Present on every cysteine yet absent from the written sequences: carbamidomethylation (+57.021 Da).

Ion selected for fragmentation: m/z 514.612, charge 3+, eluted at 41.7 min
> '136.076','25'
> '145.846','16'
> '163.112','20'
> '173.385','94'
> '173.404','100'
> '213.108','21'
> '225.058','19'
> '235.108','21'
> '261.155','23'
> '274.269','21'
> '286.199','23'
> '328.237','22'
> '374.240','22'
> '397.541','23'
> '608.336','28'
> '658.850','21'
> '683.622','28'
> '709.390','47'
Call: IIDFSSGLTYALGGK
P(correct): 90%
Mods: none; Share of listed intensity explained: 25%; Cleavages seen: 4 of 14; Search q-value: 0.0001; Source protein: Cell division protein SepF (sepF, A0A0D8FWK0); Protein's organism: Ferrimicrobium acidiphilum; Measured neutral mass: 1540.814 Da
Peak annotations: y3 at 261.155; y4 at 374.240; y6 at 608.336; y7 at 709.390; immonium Y at 136.076

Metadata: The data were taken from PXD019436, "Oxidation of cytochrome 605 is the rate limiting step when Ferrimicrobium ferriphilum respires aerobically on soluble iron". organism=Ferrimicrobium acidiphilum DSM 19497. Recorded for this sample: run type: fraction series; strain: DSM 19497; material: cells; fraction: basic reverse phase fraction 06. For digestion, trypsin was used. Which instrument and fragmentation? Orbitrap Fusion and HCD.